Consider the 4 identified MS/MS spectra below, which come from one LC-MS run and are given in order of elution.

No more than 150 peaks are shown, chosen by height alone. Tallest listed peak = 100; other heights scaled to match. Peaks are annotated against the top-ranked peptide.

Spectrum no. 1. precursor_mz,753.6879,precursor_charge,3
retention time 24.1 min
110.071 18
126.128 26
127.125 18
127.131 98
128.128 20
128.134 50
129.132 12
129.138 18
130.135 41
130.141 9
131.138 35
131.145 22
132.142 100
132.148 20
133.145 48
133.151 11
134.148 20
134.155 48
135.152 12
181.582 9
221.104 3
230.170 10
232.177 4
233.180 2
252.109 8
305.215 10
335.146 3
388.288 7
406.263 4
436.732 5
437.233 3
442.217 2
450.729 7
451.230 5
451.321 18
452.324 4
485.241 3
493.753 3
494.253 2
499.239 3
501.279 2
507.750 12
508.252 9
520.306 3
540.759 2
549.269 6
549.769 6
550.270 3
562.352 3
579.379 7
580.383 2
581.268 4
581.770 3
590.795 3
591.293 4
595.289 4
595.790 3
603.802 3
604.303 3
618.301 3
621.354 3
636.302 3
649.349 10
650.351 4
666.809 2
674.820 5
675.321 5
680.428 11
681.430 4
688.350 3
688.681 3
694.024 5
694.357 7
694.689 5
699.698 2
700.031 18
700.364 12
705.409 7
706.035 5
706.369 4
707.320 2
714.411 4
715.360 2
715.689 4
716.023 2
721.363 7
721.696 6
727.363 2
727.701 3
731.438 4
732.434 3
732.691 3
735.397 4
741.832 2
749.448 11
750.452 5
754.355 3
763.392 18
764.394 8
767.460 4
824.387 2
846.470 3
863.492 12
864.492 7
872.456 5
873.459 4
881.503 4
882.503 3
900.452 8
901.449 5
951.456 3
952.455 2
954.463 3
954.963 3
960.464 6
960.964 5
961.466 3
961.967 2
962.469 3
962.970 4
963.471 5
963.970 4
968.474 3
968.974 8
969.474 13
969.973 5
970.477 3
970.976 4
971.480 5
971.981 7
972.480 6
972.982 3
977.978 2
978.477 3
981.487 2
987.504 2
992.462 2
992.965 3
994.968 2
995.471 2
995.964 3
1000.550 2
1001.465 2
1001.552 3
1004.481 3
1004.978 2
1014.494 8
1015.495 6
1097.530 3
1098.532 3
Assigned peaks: y1 +K[+304.2071] at 451.32 | y2 +Q at 579.38 | y3 +T at 680.43 | y6 2+ +HNS[+79.9663] at 549.77 | b1 +[+304.2071]-T at 406.26 | b2 +N at 520.31 | b3 +E at 649.35 | b4 +N at 763.39 | b5 +H at 900.45 | b5 2+ at 450.73 | b6 +N at 1014.49 | b6 2+ at 507.75 | b7 2+ +M[+15.9949] at 581.27 | y2-NH3 at 562.35 | y4-H3PO4 at 749.45 | y5-H3PO4 at 863.49 | y6-H3PO4 at 1000.55 | y6-H2O 2+ at 540.76 | b5-NH3 2+ at 442.22 | b6-NH3 2+ at 499.24 | b7-CH4SO at 1097.53 | a3 at 621.35 | a4 at 735.40 | a5 at 872.46 | imm(H) at 110.07 | tag ion at 305.22 | reporter at 126.13 | reporter at 127.13 | reporter at 127.13 | reporter at 128.13 | reporter at 128.13 | reporter at 129.13 | reporter at 129.14 | reporter at 130.14 | reporter at 130.14 | reporter at 131.14 | reporter at 131.15 | reporter at 132.14 | reporter at 132.15 | reporter at 133.15 | reporter at 133.15 | reporter at 134.15 | reporter at 134.16 | reporter at 135.15 | b5 2+ 13C at 451.23 | y1 13C at 452.32 | b6 2+ 13C at 508.25 | y6 2+ 13C at 550.27 | y2 13C at 580.38 | b7 2+ 13C at 581.77 | b3 13C at 650.35 | y3 13C at 681.43 | y4-H3PO4 13C at 750.45 | b4 13C at 764.39 | y5-H3PO4 13C at 864.49 | a5 13C at 873.46 | b5 13C at 901.45 | y6-H3PO4 13C at 1001.55 | b6 13C at 1015.50 | b7-CH4SO 13C at 1098.53
Ranking: {"[+304.2071]-TNENHNM[+15.9949]HNS[+79.9663]TQK[+304.2071]": 0.95}

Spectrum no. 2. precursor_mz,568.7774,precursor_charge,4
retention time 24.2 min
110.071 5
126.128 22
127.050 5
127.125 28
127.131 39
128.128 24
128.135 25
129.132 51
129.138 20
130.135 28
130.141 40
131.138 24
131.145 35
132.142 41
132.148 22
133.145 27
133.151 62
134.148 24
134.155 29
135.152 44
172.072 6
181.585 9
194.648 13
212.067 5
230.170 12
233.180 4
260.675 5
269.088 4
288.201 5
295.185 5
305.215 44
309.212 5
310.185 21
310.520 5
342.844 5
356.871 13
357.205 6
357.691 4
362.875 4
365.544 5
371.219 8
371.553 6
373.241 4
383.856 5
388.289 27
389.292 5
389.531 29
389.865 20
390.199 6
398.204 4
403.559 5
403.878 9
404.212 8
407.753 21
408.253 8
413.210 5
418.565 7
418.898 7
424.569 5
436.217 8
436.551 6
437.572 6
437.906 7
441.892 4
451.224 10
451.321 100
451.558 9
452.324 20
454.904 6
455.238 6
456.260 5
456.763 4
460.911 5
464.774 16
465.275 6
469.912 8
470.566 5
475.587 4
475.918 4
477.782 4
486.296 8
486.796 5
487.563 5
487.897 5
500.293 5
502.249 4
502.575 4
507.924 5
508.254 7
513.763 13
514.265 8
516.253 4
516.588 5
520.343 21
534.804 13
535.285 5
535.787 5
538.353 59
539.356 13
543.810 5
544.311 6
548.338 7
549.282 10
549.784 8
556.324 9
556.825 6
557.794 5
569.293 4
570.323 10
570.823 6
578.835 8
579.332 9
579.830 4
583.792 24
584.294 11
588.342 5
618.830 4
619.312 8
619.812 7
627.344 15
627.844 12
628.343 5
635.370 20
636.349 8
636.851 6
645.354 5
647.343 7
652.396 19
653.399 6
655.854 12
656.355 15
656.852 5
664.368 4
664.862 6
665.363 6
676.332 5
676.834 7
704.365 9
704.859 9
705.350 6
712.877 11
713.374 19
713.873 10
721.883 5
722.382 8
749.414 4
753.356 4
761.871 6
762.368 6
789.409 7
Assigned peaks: y1 +K[+304.2071] at 451.32 | y2 +S at 538.35 | y3 +N at 652.40 | b2 2+ +[+304.2071]-RR at 309.21 | b3 2+ +Q at 373.24 | b5 2+ +S[+79.9663]N at 513.76 | b5 3+ at 342.84 | b6 2+ +A at 549.28 | y2-H2O at 520.34 | y2-H2O 2+ at 260.68 | y3-NH3 at 635.37 | y4-NH3 at 749.41 | b4-H3PO4 2+ at 407.75 | b5-H3PO4 2+ at 464.77 | b6-H3PO4 2+ at 500.29 | b7-H3PO4 2+ at 583.79 | b8-H3PO4 2+ at 619.31 | b9-H3PO4 2+ at 676.33 | b11-H3PO4 2+ at 761.87 | tag ion at 305.22 | reporter at 126.13 | reporter at 127.13 | reporter at 127.13 | reporter at 128.13 | reporter at 128.14 | reporter at 129.13 | reporter at 129.14 | reporter at 130.14 | reporter at 130.14 | reporter at 131.14 | reporter at 131.15 | reporter at 132.14 | reporter at 132.15 | reporter at 133.15 | reporter at 133.15 | reporter at 134.15 | reporter at 134.16 | reporter at 135.15 | b4-H3PO4 2+ 13C at 408.25 | y1 13C at 452.32 | b5-H3PO4 2+ 13C at 465.28 | b5 2+ 13C at 514.27 | y2 13C at 539.36 | b6 2+ 13C at 549.78 | b7-H3PO4 2+ 13C at 584.29 | b8-H3PO4 2+ 13C at 619.81 | y3 13C at 653.40 | b9-H3PO4 2+ 13C at 676.83 | b11-H3PO4 2+ 13C at 762.37
Ranking: {"[+304.2071]-RRQS[+79.9663]NAS[+79.9663]ANGNNSK[+304.2071]": 0.98}

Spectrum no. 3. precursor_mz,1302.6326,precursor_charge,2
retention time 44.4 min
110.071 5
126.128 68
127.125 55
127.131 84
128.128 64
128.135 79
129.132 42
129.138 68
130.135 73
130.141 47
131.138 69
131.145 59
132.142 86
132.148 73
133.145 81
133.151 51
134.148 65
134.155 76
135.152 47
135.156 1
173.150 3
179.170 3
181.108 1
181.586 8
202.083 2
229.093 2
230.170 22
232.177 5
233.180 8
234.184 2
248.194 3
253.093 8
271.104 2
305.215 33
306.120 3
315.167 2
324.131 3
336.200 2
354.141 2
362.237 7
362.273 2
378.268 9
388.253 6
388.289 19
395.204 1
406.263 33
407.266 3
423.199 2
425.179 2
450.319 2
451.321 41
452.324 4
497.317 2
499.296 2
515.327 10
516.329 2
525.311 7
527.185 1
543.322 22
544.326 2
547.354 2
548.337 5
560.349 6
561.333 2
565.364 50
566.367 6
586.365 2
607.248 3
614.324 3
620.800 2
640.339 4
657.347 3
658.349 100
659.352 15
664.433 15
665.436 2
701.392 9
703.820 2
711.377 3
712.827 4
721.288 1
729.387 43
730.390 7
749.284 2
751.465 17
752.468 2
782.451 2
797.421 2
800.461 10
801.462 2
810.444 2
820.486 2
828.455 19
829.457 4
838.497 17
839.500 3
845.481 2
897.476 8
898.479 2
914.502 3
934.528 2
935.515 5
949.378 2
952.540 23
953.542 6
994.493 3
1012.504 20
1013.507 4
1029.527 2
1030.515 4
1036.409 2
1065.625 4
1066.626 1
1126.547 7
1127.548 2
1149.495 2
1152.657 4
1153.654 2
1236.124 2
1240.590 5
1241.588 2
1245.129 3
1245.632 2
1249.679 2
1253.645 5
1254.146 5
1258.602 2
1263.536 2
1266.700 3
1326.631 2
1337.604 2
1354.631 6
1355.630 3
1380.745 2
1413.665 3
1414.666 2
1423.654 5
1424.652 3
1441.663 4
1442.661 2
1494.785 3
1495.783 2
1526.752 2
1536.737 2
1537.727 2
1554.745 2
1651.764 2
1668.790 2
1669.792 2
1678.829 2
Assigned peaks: y1 +K[+304.2071] at 451.32 | y2 +N at 565.36 | y3 +V at 664.43 | y4 +S at 751.47 | y5 +S at 838.50 | y6 +N at 952.54 | y7 +I at 1065.63 | y8 +S at 1152.66 | y9 +N at 1266.70 | y10 +N at 1380.75 | y11 +N at 1494.79 | b1 +[+304.2071]-T at 406.26 | b2 +H at 543.32 | b3 +D at 658.35 | b4 +A at 729.39 | b5 +V at 828.46 | y2-H2O at 547.35 | y2-NH3 at 548.34 | y5-H2O at 820.49 | y6-H2O at 934.53 | y6-NH3 at 935.52 | y9-NH3 at 1249.68 | y13-H3PO4 at 1678.83 | b2-H2O at 525.31 | b3-H2O at 640.34 | b4-H2O at 711.38 | b5-H2O at 810.44 | b6-H3PO4 at 897.48 | b7-H3PO4 at 1012.50 | b8-H3PO4 at 1126.55 | b9-H3PO4 at 1240.59 | b9-H3PO4 2+ at 620.80 | b10-H3PO4 at 1354.63 | b11-H3PO4 at 1441.66 | b12-H3PO4 at 1554.75 | b13-H3PO4 at 1668.79 | a1 at 378.27 | a2 at 515.33 | a4 at 701.39 | a5 at 800.46 | precursor-H3PO4 2+ at 1253.65 | internal NS at 202.08 | internal NN at 229.09 | internal HD at 253.09 | internal NSI at 315.17 | internal HDA at 324.13 | internal HDAV at 423.20 | imm(H) at 110.07 | tag ion at 305.22 | reporter at 126.13 | reporter at 127.13 | reporter at 127.13 | reporter at 128.13 | reporter at 128.14 | reporter at 129.13 | reporter at 129.14 | reporter at 130.14 | reporter at 130.14 | reporter at 131.14 | reporter at 131.15 | reporter at 132.14 | reporter at 132.15 | reporter at 133.15 | reporter at 133.15 | reporter at 134.15 | reporter at 134.16 | reporter at 135.15 | reporter at 135.16 | b1 13C at 407.27 | y1 13C at 452.32 | a2 13C at 516.33 | b2 13C at 544.33 | y2 13C at 566.37 | b3 13C at 659.35 | y3 13C at 665.44 | b4 13C at 730.39 | y4 13C at 752.47 | a5 13C at 801.46 | b5 13C at 829.46 | y5 13C at 839.50 | b6-H3PO4 13C at 898.48 | y6 13C at 953.54 | b7-H3PO4 13C at 1013.51 | y7 13C at 1066.63 | b8-H3PO4 13C at 1127.55 | y8 13C at 1153.65 | b9-H3PO4 13C at 1241.59 | precursor-H3PO4 2+ 13C at 1254.15 | b10-H3PO4 13C at 1355.63 | b11-H3PO4 13C at 1442.66 | y11 13C at 1495.78 | b13-H3PO4 13C at 1669.79
Ranking: {"[+304.2071]-THDAVS[+79.9663]DNNNSINSSVNK[+304.2071]": 0.99}

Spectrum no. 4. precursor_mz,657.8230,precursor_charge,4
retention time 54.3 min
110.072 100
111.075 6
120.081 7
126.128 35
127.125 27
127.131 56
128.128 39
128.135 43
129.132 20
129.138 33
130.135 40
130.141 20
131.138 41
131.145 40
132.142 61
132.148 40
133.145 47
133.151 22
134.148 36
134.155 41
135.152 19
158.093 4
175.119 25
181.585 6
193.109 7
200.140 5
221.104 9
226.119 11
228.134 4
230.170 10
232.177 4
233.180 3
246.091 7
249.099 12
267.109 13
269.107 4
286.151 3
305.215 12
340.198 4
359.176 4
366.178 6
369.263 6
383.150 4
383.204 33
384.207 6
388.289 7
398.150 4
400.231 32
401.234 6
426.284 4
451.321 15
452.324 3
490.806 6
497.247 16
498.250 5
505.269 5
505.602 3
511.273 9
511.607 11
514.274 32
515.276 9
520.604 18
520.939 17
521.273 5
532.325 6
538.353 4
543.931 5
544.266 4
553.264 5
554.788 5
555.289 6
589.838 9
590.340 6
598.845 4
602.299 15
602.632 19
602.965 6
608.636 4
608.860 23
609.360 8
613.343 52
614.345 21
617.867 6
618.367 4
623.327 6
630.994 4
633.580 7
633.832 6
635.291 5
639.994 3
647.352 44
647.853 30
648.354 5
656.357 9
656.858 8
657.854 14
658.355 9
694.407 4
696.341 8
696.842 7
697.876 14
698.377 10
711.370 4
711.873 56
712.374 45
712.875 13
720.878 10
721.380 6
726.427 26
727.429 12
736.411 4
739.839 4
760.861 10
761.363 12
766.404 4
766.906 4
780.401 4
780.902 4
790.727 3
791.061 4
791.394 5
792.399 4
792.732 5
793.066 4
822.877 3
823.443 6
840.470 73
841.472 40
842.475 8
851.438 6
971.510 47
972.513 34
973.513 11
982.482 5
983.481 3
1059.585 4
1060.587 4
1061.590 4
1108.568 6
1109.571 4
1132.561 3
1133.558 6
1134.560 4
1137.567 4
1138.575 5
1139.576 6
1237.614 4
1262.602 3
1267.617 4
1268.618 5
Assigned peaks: y1 +R at 175.12 | y3 +PQ at 400.23 | y4 +N at 514.27 | y5 +V at 613.34 | y6 +I at 726.43 | y7 +N at 840.47 | y8 +M at 971.51 | y9 +H at 1108.57 | y9 2+ at 554.79 | y10 +E at 1237.61 | b1 2+ +[+304.2071]-K[+304.2071] at 369.26 | b2 2+ +N at 426.28 | b3 2+ +E at 490.81 | b6 2+ +T[+79.9663]DD at 696.34 | b7 2+ +E at 760.86 | b8 3+ +H at 553.26 | y1-NH3 at 158.09 | y2-NH3 at 286.15 | y3-NH3 at 383.20 | y4-NH3 at 497.25 | y7-NH3 at 823.44 | b4-H3PO4 2+ at 532.33 | b5-H3PO4 2+ at 589.84 | b6-H3PO4 2+ at 647.35 | b7-H3PO4 2+ at 711.87 | b8-H3PO4 2+ at 780.40 | internal NI-CO at 200.14 | internal PQ at 226.12 | internal NI at 228.13 | internal MN at 246.09 | internal EH-H2O at 249.10 | internal EH at 267.11 | internal HM at 269.11 | internal MNI at 359.18 | internal HMN at 383.15 | internal EHM at 398.15 | imm(H) at 110.07 | tag ion at 305.22 | reporter at 126.13 | reporter at 127.13 | reporter at 127.13 | reporter at 128.13 | reporter at 128.14 | reporter at 129.13 | reporter at 129.14 | reporter at 130.14 | reporter at 130.14 | reporter at 131.14 | reporter at 131.15 | reporter at 132.14 | reporter at 132.15 | reporter at 133.15 | reporter at 133.15 | reporter at 134.15 | reporter at 134.16 | reporter at 135.15 | imm(H) 13C at 111.08 | y3-NH3 13C at 384.21 | y3 13C at 401.23 | y4-NH3 13C at 498.25 | y4 13C at 515.28 | y9 2+ 13C at 555.29 | b5-H3PO4 2+ 13C at 590.34 | y5 13C at 614.35 | b6-H3PO4 2+ 13C at 647.85 | b6-H3PO4 2+ 13C2 at 648.35 | b6 2+ 13C at 696.84 | b7-H3PO4 2+ 13C at 712.37 | b7-H3PO4 2+ 13C2 at 712.88 | y6 13C at 727.43 | b7 2+ 13C at 761.36 | b8-H3PO4 2+ 13C at 780.90 | y7 13C at 841.47 | y7 13C2 at 842.48 | y8 13C at 972.51 | y8 13C2 at 973.51 | y9 13C at 1109.57
Ranking: {"[+304.2071]-K[+304.2071]NET[+79.9663]DDEHMNIVNPQR": 0.99}

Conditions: Organism of origin: Plasmodium falciparum 3D7. Sample conditions: strain: 3D7; material: schizonts; treatment: compound 2 for 2 h then washout for 15 min; extract: phosphopeptides (SMOAC TiO2 and Fe-NTA), high pH reversed-phase fraction; tmt mix: PKG-GFP control, pkg T695A and pkg T695E lines (rapamycin treated), 3 biological x 2 technical replicates; fraction: 4. Digestion protease: trypsin. Mass spectrometer: Orbitrap Eclipse. Fragmentation method: HCD.